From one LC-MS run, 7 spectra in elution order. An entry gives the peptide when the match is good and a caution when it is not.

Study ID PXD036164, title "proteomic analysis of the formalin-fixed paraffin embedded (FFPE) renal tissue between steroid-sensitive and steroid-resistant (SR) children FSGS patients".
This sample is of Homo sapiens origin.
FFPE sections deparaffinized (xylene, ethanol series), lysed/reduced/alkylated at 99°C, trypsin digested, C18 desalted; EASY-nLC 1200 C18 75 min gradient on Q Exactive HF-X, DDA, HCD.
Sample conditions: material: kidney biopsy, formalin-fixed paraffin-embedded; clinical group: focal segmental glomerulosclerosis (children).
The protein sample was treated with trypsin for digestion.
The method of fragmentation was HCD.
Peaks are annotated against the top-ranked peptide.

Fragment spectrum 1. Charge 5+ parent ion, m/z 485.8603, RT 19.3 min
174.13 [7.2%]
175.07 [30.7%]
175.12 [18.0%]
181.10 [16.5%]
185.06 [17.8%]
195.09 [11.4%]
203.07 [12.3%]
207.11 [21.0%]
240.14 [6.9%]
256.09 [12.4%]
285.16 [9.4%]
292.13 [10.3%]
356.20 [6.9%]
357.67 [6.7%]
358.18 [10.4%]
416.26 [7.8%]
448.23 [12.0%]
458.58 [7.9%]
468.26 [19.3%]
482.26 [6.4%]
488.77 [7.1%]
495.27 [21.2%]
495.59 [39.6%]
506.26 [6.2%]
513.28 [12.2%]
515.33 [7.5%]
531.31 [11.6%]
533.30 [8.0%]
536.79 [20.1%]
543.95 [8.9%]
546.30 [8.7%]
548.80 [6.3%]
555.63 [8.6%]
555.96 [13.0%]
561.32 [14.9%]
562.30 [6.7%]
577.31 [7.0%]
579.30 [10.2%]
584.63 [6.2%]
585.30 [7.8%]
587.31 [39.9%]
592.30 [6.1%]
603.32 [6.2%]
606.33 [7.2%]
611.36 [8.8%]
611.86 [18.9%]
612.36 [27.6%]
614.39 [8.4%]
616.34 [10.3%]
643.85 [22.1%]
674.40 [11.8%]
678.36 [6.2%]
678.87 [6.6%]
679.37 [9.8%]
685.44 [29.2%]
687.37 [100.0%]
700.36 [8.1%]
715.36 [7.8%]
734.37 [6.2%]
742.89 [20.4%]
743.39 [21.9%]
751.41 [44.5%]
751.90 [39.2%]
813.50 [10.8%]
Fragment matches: y9^2 = 488.77, y16^3 = 584.63, b2 +HG = 195.09, b5 +PVG = 448.23, b6 +L = 561.32, b7 +L = 674.40, b10^2 +HVD = 513.28, b11^2 +A = 548.80, precursor-H2O^5 = 482.26
Likeliest peptide: HGPVGLLHVDAHTDTTDK[Methyl]ALGEK
Confidence in the match: doubtful
Other possibilities: HGPVGLLHVDAHTDTTDKALGE[Methyl]K - doubtful; HGPVGLLHVDAHTDTTD[Methyl]KALGEK - doubtful
Localization is not certain.

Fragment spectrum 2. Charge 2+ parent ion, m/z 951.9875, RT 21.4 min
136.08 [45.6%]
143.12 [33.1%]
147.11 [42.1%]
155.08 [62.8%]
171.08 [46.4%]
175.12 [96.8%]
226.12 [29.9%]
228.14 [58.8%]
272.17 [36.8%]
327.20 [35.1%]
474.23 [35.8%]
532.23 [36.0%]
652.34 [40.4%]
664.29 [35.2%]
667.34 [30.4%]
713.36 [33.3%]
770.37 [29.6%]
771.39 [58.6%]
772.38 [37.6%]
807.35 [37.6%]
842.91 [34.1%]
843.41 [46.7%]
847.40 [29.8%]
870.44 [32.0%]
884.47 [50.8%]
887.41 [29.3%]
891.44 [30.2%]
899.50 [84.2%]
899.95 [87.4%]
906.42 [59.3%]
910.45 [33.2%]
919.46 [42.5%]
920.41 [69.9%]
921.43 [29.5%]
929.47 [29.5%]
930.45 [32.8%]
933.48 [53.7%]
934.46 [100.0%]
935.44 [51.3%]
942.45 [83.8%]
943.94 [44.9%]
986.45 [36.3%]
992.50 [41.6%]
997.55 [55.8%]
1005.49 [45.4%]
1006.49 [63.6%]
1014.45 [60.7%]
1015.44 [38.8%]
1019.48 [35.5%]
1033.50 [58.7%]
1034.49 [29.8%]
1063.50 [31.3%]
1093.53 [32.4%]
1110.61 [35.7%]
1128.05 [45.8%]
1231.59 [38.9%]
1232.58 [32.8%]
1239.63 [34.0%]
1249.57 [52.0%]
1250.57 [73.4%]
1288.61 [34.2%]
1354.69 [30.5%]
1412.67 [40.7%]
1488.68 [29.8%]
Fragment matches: -
Likeliest peptide: no reliable match

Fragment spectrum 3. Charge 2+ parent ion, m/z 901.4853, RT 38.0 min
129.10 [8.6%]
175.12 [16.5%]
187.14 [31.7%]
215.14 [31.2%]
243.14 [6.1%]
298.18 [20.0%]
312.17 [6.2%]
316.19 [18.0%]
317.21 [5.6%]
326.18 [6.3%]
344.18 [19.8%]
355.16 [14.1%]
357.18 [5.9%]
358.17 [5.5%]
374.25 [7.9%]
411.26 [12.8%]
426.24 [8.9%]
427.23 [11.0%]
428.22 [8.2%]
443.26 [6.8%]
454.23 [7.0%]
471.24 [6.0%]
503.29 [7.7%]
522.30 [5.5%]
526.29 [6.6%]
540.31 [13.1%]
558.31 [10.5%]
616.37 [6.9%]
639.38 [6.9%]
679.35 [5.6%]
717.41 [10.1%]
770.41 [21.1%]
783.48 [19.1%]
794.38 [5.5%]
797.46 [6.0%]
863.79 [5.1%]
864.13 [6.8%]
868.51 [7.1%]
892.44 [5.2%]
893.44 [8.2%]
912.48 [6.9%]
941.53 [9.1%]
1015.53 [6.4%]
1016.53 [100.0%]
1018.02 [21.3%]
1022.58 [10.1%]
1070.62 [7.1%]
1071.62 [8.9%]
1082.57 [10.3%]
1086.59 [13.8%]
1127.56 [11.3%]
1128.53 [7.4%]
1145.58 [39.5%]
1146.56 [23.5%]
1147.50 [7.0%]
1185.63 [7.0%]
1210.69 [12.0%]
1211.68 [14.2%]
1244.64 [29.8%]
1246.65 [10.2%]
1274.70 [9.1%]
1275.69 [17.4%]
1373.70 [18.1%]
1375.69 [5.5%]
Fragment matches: y4 = 503.29, y5 +I = 616.37, y6 +T = 717.41, y9 +PSD = 1016.53, y10 +E = 1145.58, y11 +V = 1244.64, y12 +E = 1373.70, b2 +TI = 215.14, b3 +T = 316.19, b5 +LE = 558.31, y1-H2O = 129.10, y10-H2O = 1127.56, y10-NH3 = 1128.53, b3-H2O = 298.18, b4-H2O = 411.26, b5-H2O = 540.31, b6-H2O = 639.38, a2 = 187.14, internal-LE = 243.14, internal-VEP = 326.18, internal-TLE = 344.18, internal-TLEV = 443.26
Likeliest peptide: TITLEVEPSDTIE[Methyl]NVK
Confidence in the match: tentative
Other possibilities: TITLEVEPSDTIENVK[Methyl] - doubtful
Localization is not certain.

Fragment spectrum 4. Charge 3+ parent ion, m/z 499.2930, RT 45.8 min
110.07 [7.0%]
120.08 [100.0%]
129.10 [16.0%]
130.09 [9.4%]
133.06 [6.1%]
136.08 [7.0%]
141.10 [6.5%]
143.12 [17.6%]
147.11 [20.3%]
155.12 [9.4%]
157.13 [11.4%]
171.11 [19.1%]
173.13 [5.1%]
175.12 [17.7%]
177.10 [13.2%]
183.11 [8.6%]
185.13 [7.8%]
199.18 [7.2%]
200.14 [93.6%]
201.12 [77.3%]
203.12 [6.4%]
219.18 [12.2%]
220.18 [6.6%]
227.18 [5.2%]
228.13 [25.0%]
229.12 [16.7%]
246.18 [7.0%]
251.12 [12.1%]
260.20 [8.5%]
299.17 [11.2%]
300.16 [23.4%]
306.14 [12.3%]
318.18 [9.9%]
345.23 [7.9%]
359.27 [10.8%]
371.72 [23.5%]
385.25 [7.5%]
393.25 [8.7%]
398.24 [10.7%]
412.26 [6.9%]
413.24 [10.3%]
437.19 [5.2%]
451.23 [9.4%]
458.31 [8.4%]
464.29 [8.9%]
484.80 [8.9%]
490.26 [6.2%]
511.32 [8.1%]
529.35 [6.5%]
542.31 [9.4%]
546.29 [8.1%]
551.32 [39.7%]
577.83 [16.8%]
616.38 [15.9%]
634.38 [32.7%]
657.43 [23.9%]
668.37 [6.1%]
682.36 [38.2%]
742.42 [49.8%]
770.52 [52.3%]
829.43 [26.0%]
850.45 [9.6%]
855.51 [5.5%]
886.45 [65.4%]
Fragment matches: y1 +R = 175.12, y6 = 742.42, y6^2 = 371.72, y7 +I = 855.51, y8^2 +L = 484.80, y9^2 +D = 542.31, y10^2 +A = 577.83, y11^2 +L = 634.38, b2 +DI = 229.12, b4 +LA = 413.24, a2 = 201.12, a4 = 385.25, internal-LAD = 300.16
Likeliest peptide: DILADLIPK[Methyl]EQAR
Confidence in the match: tentative
Other possibilities: DILADLIPKE[Methyl]QAR - doubtful
Localization is not certain.

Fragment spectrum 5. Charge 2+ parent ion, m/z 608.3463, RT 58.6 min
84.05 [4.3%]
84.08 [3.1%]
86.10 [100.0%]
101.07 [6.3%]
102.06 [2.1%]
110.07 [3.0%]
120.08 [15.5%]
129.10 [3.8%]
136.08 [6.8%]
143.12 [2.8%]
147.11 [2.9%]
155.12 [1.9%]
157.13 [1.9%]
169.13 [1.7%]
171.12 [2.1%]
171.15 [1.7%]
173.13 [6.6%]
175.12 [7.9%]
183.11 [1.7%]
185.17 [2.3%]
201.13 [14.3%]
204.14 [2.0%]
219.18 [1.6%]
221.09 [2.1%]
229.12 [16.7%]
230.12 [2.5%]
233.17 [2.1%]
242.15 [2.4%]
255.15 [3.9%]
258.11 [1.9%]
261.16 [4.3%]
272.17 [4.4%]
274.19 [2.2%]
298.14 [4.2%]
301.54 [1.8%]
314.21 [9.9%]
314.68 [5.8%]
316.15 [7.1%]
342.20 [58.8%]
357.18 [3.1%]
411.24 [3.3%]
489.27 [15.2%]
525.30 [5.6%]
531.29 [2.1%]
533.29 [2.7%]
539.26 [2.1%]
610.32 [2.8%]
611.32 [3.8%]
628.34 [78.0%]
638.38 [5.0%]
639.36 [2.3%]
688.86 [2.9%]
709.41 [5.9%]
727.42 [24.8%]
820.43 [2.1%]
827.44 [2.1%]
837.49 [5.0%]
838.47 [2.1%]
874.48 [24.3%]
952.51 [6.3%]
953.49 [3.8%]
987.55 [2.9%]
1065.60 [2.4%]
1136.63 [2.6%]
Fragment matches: y1 +R = 175.12, y2 +P = 272.17, y5 +TSA = 531.29, y6 +P = 628.34, y6^2 = 314.68, y7 +V = 727.42, y8 +F = 874.48, b2 +[Formyl]-SI = 229.12, b3 +L = 342.20, b4 +F = 489.27, y2-NH3 = 255.15, y6-NH3 = 611.32, y7-H2O = 709.41, a2 = 201.13, a3 = 314.21, internal-LF-CO = 233.17, internal-LF = 261.16, internal-PTSA = 357.18, Imm-L/I = 86.10, Imm-F = 120.08
Likeliest peptide: [Formyl]-SILFVPTSAPR
Confidence in the match: fairly confident

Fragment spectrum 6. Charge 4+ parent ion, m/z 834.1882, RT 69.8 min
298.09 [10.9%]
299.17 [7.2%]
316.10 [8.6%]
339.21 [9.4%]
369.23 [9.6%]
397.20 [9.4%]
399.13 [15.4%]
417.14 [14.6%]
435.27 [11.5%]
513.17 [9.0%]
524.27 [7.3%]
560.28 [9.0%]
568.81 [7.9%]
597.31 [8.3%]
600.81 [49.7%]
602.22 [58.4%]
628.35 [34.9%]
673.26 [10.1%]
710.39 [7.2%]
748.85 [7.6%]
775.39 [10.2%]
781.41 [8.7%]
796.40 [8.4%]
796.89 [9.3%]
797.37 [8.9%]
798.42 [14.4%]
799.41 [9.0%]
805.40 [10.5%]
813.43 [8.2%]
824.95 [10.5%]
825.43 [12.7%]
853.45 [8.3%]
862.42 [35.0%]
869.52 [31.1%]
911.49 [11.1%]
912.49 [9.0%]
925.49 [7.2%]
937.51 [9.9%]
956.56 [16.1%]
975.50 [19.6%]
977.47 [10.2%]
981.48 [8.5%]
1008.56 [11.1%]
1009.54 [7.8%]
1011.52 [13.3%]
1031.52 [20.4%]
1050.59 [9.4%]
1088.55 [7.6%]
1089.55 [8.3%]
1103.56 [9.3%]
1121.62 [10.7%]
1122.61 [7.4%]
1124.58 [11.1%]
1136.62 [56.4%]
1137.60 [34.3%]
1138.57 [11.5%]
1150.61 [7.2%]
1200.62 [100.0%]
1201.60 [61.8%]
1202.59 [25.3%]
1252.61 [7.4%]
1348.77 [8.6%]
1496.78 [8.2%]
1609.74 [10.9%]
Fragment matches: y5 = 628.35, y6 +M[Oxidation] = 775.39, y7 +S = 862.42, y8 +I = 975.50, y9 +Q = 1103.56, y10 +P = 1200.62, y10^2 = 600.81, y25^3 = 911.49, b3 +C[Pyro-carbamidomethyl]TA = 316.10, b4 +T = 417.14, b6 +NA = 602.22, b7 +A = 673.26, b15^2 = 748.85, b16 +L = 1609.74, b16^2 = 805.40, y7-CH4SO = 798.42, y10-CH4SO = 1136.62, b3-H2O = 298.09, b4-H2O = 399.13, b5-H2O = 513.17, b16-NH3^2 = 796.89, internal-VQA = 299.17, internal-LPQ = 339.21
Likeliest peptide: C[Pyro-carbamidomethyl]TATNAAGTTQSHVLLLVQALPQISM[Oxidation]PQEVR
Confidence in the match: tentative

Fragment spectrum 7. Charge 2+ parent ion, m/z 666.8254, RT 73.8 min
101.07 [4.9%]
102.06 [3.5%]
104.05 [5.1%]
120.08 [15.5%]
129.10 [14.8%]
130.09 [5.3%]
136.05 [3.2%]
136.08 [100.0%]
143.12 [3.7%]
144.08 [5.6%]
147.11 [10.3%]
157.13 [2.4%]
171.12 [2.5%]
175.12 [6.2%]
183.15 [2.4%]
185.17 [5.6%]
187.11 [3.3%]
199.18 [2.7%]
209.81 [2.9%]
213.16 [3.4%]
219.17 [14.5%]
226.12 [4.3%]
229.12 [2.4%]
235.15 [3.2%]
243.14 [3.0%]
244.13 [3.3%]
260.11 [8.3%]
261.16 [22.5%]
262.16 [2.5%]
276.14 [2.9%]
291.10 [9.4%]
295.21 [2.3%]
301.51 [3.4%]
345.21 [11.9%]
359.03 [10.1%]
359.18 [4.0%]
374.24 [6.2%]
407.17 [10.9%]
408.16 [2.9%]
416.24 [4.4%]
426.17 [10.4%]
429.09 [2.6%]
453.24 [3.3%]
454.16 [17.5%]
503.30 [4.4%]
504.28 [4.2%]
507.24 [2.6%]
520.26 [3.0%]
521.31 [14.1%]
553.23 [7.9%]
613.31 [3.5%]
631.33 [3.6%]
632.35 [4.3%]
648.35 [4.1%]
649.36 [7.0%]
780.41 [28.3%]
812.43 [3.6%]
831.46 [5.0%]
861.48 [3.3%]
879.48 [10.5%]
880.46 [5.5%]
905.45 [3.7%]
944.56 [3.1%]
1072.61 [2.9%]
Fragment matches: y1 +K = 147.11, y2 +N = 261.16, y3 +L = 374.24, y4 +F = 521.31, y6 +MQ = 780.41, y7 +V = 879.48, b2 +[Formyl]-FD = 291.10, b3 +Y = 454.16, b4 +V = 553.23, y1-H2O = 129.10, y1-NH3 = 130.09, y2-NH3 = 244.13, y4-H2O = 503.30, y4-NH3 = 504.28, y5-NH3 = 632.35, a3 = 426.17, internal-MQ = 260.11, internal-QF = 276.14, internal-VMQ = 359.18, internal-MQF = 407.17, internal-MQFL = 520.26, Imm-Q = 101.07, Imm-M = 104.05, Imm-F = 120.08, Imm-Y = 136.08
Likeliest peptide: [Formyl]-FDYVMQFLNK
Confidence in the match: fairly confident